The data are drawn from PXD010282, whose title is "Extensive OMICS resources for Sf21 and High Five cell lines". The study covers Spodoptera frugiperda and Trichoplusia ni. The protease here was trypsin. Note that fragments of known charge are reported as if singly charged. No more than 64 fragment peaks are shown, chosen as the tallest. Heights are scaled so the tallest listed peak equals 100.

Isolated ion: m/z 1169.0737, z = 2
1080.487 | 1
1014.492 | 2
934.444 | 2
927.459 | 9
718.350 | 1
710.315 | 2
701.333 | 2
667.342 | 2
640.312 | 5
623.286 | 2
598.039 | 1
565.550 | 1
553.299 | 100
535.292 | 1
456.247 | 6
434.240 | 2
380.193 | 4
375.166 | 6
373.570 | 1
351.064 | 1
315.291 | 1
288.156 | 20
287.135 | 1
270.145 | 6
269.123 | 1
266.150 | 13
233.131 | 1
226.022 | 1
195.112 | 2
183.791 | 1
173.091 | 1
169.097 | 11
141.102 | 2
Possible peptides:
1) GASAVNAFSEYLLSPYNPPAPAT (probable, 90%)
Chemical formula: C107H157N25O34 | Monoisotopic mass: 2336.1325 Da | Explained intensity: 93% | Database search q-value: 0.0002 | From protein: ATPase ASNA1 homolog (LOC113504073, A0A7E5WNR1) | Residues: 313-335 | Species: Trichoplusia ni | Residues whose order the peaks leave open: G1-A4, V5-F8, S9-L13, P15-Y16, P19-A20, P21-T23
Labelled peaks:
y3 288.156
y5 456.247
y6 553.299
y7 667.342
y9 927.459
y10 1014.492
b4 287.135
b8 718.350
y2-18 173.091
y3-18 270.145
y6-18 535.292
b4-18 269.123
b8-17 701.333
int. PA-28 141.102
int. PA 169.097
int. PP 195.112
int. PPA 266.150
int. PYN 375.166
int. NPPA 380.193
int. PPAPA 434.240
int. PYNPPA 640.312